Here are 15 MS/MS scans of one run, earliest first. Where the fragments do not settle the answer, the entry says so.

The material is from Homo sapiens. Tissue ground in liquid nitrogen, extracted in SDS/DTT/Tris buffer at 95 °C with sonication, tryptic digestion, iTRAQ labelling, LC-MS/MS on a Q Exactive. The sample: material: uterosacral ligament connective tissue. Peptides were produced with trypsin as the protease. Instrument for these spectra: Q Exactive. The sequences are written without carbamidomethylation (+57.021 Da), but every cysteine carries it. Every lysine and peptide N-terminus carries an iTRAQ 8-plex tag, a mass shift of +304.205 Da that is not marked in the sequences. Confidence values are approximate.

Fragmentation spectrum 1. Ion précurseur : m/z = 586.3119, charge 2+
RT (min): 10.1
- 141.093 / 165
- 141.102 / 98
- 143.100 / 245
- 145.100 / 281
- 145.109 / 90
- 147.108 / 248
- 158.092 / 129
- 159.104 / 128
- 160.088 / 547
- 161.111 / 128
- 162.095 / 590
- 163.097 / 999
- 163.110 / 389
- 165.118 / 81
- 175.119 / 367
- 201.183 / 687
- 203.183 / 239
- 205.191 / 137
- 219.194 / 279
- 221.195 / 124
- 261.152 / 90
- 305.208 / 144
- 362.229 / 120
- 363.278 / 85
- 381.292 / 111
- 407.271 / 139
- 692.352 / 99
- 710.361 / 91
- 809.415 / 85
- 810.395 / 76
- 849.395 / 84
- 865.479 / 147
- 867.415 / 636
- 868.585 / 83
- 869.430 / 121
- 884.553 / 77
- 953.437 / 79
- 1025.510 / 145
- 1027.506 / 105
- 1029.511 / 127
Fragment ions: y1 +R = 175.12, y8 = 810.40, b5 = 710.36, y1-NH3 = 158.09, b5-H2O = 692.35
Peptide candidates:
- GSSSSVTSR [90%]
Calculated mass: 1170.6147 Da
Share of listed intensity explained: 9%
Order not fixed by the main ion series: V6-S8

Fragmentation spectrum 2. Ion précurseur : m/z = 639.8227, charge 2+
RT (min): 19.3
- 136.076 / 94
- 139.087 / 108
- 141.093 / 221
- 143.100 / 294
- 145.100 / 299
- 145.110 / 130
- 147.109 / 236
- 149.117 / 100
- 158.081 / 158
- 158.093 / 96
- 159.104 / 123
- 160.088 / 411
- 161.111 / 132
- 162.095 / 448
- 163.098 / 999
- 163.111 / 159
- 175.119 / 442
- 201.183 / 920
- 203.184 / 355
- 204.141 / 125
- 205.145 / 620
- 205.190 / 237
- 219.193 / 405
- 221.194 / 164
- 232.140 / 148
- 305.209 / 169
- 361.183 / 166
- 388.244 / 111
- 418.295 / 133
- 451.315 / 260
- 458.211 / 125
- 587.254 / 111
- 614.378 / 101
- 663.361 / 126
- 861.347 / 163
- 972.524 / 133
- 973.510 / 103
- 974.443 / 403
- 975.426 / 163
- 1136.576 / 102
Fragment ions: y1 +R = 175.12, y3 +GE = 361.18, y8 = 861.35, b1 +L = 418.30, y1-NH3 = 158.09
Peptide candidates:
- LGCGPEGER [90%]
Calculated mass: 1277.6341 Da
Share of listed intensity explained: 10%
Order not fixed by the main ion series: G2-E6, G7-E8

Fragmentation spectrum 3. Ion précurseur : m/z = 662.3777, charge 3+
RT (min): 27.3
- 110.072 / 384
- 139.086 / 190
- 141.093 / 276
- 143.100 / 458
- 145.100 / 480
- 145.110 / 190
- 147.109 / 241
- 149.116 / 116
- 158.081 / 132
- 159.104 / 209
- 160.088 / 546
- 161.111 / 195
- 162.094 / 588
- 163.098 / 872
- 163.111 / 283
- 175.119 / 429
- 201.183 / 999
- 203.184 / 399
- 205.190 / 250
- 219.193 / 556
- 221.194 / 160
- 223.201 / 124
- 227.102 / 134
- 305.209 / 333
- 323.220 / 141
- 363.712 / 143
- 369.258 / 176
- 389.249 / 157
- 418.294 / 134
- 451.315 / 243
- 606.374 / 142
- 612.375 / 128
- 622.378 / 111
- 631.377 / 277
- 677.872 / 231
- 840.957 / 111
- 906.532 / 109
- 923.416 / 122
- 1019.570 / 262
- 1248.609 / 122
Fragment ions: y1 +R = 175.12, y3 +IT = 389.25, y5 +IE = 631.38, y11 = 1248.61, b1++ +K = 369.26, b7++ = 677.87
Peptide candidates:
- KGESQTDIEITR [90%]
Calculated mass: 1984.1050 Da
Share of listed intensity explained: 12%
Order not fixed by the main ion series: G2-D7, I8-E9, I10-T11

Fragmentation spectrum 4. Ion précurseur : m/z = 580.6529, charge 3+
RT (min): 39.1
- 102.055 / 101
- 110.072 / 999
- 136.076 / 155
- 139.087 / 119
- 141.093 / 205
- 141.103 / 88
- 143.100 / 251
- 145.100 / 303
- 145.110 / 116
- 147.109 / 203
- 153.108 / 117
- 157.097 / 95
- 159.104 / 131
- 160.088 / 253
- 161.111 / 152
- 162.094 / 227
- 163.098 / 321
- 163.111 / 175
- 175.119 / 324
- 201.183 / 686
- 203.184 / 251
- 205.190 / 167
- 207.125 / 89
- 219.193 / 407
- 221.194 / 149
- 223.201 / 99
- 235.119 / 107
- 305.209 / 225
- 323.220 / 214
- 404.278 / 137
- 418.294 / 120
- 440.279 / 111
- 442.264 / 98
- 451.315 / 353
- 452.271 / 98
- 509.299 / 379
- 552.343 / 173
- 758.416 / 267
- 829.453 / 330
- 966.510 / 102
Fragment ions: y1 +R = 175.12, y8 = 758.42, y9 +A = 829.45, y10 +H = 966.51, b2 +FG = 509.30, a3 = 552.34, E immonium = 102.06, H immonium = 110.07
Peptide candidates:
- FGAPPHAGGGIGLER [90%]
Calculated mass: 1738.9422 Da
Share of listed intensity explained: 30%
Order not fixed by the main ion series: F1-G2, A3-P5, G8-E14

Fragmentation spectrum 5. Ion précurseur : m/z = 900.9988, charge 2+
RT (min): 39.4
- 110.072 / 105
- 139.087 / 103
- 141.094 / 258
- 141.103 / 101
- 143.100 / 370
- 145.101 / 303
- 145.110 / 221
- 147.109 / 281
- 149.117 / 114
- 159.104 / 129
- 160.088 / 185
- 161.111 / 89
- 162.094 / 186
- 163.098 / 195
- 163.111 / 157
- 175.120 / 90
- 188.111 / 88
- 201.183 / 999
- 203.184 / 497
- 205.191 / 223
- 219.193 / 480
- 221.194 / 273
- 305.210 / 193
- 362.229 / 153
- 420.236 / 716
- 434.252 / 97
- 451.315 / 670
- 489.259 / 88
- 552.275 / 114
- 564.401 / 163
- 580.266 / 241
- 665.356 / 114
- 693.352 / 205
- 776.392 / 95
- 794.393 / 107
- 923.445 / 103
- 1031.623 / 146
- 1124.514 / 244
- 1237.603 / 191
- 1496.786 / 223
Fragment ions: y1 +K = 451.32, y2 +I = 564.40, b1 +D = 420.24, b2 +C = 580.27, b3 +L = 693.35, b4 +T = 794.39, b5 +E = 923.45, b7 +SN = 1124.51, b8 +L = 1237.60, b4-H2O = 776.39, a2 = 552.28, a3 = 665.36, intact tag = 305.21
Peptide candidates:
- DCLTESNLIK [99%]
Calculated mass: 1799.9913 Da
Share of listed intensity explained: 34%
Order not fixed by the main ion series: S6-N7

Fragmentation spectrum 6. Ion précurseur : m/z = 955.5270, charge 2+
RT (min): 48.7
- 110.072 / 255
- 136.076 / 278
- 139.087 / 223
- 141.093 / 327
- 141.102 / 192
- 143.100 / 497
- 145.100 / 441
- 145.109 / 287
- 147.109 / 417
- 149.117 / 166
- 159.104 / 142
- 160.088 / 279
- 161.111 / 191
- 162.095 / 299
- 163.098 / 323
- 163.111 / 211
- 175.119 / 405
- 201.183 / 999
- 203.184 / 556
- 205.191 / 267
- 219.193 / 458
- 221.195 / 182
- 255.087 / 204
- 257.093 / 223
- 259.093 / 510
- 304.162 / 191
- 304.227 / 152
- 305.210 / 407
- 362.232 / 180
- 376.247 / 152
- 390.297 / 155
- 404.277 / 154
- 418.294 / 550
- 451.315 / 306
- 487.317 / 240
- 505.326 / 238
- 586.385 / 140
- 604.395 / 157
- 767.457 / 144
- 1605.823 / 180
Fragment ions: y1 +K = 451.32, b1 +I = 418.29, b2 +S = 505.33, b3 +V = 604.40, b4 +Y = 767.46, b2-H2O = 487.32, b3-H2O = 586.39, a1 = 390.30, Y immonium = 136.08, intact tag = 305.21
Peptide candidates:
- ISVYYNEATGGK [90%]
Calculated mass: 1909.0407 Da
Share of listed intensity explained: 22%
Order not fixed by the main ion series: Y5-G11

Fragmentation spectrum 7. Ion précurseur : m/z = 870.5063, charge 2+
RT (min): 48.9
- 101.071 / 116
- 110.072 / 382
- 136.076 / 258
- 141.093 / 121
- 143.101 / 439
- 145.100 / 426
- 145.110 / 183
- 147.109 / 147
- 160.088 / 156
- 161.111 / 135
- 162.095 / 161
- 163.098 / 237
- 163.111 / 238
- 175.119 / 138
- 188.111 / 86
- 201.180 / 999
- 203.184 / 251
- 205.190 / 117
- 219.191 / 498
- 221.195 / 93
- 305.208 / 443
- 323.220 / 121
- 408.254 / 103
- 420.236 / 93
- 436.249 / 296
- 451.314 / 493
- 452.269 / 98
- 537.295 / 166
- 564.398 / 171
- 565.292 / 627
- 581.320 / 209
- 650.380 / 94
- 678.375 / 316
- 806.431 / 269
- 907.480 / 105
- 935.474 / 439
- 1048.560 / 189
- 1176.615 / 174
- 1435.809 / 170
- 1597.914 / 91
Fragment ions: y1 +K = 451.31, y2 +L = 564.40, b1 +M = 436.25, b2 +E = 565.29, b3 +L = 678.38, b4 +Q = 806.43, b5 +E = 935.47, b6 +I = 1048.56, b7 +Q = 1176.62, a1 = 408.25, a2 = 537.30, a3 = 650.38, a5 = 907.48, Q immonium = 101.07, intact tag = 305.21
Peptide candidates:
- MELQEIQLK [50%]
- MEIQEIQLK [50%]
The I/L forms fit the peaks equally well.

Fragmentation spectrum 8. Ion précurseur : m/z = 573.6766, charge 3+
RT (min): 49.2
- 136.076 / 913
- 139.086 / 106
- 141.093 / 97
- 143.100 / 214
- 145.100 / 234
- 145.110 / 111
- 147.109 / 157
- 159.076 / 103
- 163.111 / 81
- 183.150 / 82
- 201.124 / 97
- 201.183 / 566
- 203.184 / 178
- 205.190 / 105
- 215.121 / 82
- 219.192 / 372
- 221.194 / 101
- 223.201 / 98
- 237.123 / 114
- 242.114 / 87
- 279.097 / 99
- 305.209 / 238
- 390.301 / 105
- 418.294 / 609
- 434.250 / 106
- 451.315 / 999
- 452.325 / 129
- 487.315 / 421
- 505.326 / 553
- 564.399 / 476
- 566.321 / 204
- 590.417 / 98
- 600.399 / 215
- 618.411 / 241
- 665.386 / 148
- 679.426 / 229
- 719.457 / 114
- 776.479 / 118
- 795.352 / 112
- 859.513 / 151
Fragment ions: y1 +K = 451.32, y2 +L = 564.40, y3 +D = 679.43, b1 +L = 418.29, b2 +S = 505.33, b3 +I = 618.41, b4 +T = 719.46, b5 +G = 776.48, b2-H2O = 487.32, b3-H2O = 600.40, b6-H2O = 859.51, a1 = 390.30, a3 = 590.42, internal TG = 159.08, internal SI = 201.12, internal YD = 279.10, Y immonium = 136.08, intact tag = 305.21
Peptide candidates:
- LSITGTYDLK [99%]
Calculated mass: 1718.0076 Da
Share of listed intensity explained: 62%
Order not fixed by the main ion series: T6-Y7

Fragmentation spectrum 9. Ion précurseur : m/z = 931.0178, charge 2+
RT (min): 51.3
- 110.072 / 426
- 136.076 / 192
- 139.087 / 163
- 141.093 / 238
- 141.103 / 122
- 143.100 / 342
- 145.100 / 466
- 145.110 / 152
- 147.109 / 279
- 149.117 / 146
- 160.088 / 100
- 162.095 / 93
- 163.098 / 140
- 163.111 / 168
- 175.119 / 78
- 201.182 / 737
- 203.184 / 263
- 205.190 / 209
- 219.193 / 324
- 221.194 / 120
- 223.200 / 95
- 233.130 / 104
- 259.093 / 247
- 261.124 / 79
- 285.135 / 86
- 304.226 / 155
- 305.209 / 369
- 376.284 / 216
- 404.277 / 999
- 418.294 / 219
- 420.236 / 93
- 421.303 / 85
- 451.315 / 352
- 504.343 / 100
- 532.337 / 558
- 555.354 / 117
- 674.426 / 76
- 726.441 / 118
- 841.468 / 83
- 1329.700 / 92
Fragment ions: y1 +K = 451.32, y3 +FQ = 726.44, y4 +D = 841.47, y8 = 1329.70, b1 +V = 404.28, b2 +Q = 532.34, a1 = 376.28, a2 = 504.34, Y immonium = 136.08, intact tag = 305.21
Peptide candidates:
- VQPYLDDFQK [99%]
Calculated mass: 1860.0243 Da
Share of listed intensity explained: 34%
Order not fixed by the main ion series: P3-D6, F8-Q9

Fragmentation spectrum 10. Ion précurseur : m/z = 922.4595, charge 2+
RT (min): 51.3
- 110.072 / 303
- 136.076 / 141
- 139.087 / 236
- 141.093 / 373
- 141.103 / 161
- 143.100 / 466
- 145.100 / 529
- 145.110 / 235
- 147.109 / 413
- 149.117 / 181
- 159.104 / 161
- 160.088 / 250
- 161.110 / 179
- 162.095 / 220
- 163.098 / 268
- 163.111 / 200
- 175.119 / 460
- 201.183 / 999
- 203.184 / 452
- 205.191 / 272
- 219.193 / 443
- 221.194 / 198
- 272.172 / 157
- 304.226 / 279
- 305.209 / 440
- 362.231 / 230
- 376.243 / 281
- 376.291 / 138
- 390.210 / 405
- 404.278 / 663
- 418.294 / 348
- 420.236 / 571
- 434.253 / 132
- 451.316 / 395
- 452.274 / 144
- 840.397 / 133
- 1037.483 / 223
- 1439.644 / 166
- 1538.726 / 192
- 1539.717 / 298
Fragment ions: y1 +R = 175.12, y3 +NT = 390.21, b1 +D = 420.24, b4 +QYE = 840.40, Y immonium = 136.08
Peptide candidates:
- DQYELLCLDNTR [90%]
Calculated mass: 1842.9089 Da
Share of listed intensity explained: 14%
Order not fixed by the main ion series: Q2-E4, L5-D9, N10-T11

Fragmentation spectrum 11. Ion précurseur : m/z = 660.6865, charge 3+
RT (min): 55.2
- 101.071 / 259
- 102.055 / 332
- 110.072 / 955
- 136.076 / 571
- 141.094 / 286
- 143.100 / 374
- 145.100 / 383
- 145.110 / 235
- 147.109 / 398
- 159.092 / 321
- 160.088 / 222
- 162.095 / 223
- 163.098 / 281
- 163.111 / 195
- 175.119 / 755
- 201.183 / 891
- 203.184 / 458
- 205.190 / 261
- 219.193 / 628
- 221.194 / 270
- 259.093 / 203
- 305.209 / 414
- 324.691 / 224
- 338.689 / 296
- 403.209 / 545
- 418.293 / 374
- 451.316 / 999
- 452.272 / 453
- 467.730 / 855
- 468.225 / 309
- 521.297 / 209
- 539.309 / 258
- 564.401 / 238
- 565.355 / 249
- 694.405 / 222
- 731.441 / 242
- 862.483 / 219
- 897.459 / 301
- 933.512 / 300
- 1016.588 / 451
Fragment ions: y1 +R = 175.12, y7 = 731.44, y8 +M = 862.48, y9 +A = 933.51, b2 +FS = 539.31, b3++ +H = 338.69, b4++ +E = 403.21, b5++ +E = 467.73, b2-H2O = 521.30, E immonium = 102.06, H immonium = 110.07, intact tag = 305.21
Peptide candidates:
- FSHEEIAMATVTALR [99%]
Calculated mass: 1979.0453 Da
Share of listed intensity explained: 34%
Order not fixed by the main ion series: F1-S2, A9-L14

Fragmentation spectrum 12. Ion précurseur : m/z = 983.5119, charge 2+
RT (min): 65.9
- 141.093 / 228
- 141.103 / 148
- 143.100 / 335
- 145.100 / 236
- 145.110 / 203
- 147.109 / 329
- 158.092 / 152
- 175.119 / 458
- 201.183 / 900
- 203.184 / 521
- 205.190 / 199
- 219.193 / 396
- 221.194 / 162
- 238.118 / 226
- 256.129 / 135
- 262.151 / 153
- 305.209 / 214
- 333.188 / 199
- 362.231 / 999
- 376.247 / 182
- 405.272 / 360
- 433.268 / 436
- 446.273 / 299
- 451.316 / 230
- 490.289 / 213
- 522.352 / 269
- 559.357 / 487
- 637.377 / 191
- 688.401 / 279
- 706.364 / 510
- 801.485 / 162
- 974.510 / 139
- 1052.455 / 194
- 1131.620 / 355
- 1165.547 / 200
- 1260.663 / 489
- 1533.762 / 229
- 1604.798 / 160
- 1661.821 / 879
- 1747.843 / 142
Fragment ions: y1 +R = 175.12, y2 +S = 262.15, y3 +A = 333.19, y4 +L = 446.27, y5 +I = 559.36, y6 +E = 688.40, y7 +I = 801.49, y10 +GCL = 1131.62, y11 +E = 1260.66, y14 +GTD = 1533.76, y15 +A = 1604.80, b1 +G = 362.23, b2 +A = 433.27, b3 +G = 490.29, b5 +TD = 706.36, b8 +EGC = 1052.46, b9 +L = 1165.55, y1-NH3 = 158.09, a2 = 405.27, parent-H2O++ = 974.51
Peptide candidates:
- GAGTDEGCLIEILASR [99%]
Calculated mass: 1965.0144 Da
Share of listed intensity explained: 51%
Order not fixed by the main ion series: T4-D5, G7-C8

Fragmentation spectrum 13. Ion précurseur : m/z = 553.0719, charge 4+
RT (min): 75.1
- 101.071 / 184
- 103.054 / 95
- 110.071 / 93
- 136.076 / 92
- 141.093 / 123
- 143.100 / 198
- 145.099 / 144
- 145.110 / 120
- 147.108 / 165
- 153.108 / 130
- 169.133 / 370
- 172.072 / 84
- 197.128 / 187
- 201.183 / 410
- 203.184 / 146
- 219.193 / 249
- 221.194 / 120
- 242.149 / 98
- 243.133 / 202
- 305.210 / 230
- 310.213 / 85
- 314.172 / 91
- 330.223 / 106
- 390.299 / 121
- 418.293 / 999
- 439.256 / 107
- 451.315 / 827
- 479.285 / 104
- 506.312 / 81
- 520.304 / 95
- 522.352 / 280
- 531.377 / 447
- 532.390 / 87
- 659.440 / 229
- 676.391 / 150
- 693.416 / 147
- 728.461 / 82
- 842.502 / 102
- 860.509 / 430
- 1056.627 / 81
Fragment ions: y1 +K = 451.32, y2 +A = 522.35, y4 +GN = 693.42, b1 +L = 418.29, b2 +L = 531.38, b3 +Q = 659.44, b5 +SN = 860.51, b7 +PV = 1056.63, y4-NH3 = 676.39, b4-H2O = 728.46, b5-H2O = 842.50, a1 = 390.30, internal PV-CO = 169.13, internal GN = 172.07, internal PV = 197.13, internal LQ = 242.15, internal LE = 243.13, internal PVL = 310.21, internal LEA = 314.17, internal PVLE = 439.26, Q immonium = 101.07, intact tag = 305.21
Peptide candidates:
- LLQSNPVLEAFGNAK [99%]
Calculated mass: 2208.2728 Da
Share of listed intensity explained: 68%
Order not fixed by the main ion series: S4-N5, P6-V7, L8-F11, G12-N13

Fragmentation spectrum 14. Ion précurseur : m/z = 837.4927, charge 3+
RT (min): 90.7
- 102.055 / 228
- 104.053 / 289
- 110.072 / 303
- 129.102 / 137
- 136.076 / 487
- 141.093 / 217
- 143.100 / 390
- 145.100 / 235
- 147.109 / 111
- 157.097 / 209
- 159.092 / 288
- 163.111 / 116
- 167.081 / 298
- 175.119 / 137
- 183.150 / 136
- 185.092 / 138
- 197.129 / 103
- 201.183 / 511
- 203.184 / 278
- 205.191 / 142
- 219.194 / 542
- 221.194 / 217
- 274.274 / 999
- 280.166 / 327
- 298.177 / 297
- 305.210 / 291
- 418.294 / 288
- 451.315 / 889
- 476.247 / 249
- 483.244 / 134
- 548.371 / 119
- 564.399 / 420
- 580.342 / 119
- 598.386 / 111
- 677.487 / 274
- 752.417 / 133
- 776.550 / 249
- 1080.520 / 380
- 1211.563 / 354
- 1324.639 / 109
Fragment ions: y1 +K = 451.32, y2 +L = 564.40, y3 +L = 677.49, y4 +V = 776.55, b3 +FGA = 580.34, b7 = 1080.52, b8 +M = 1211.56, b9 +L = 1324.64, internal LPS-H2O = 280.17, internal LPS = 298.18, E immonium = 102.06, M immonium = 104.05, intact tag = 305.21
Peptide candidates:
- FGAQNEEMLPSILVLLK [90%]
Calculated mass: 2509.4439 Da
Share of listed intensity explained: 38%
Order not fixed by the main ion series: F1-A3, Q4-E7, P10-L13

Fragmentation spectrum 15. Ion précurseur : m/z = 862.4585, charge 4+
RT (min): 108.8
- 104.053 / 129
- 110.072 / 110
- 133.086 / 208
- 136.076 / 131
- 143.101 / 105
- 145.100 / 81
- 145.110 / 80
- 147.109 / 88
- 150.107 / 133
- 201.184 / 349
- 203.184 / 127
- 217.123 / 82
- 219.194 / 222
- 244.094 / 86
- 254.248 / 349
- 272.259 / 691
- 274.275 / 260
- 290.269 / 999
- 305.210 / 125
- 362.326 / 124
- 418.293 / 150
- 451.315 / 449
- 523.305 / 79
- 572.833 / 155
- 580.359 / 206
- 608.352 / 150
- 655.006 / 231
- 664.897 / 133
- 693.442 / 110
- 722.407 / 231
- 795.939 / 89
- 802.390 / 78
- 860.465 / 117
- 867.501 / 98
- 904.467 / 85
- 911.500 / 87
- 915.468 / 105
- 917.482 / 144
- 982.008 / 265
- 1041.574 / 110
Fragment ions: b6 = 904.47, Y immonium = 136.08
Peptide candidates:
- GDLENAFLNLVQCIQNKPLYFADR [60%]
- anything else [40%]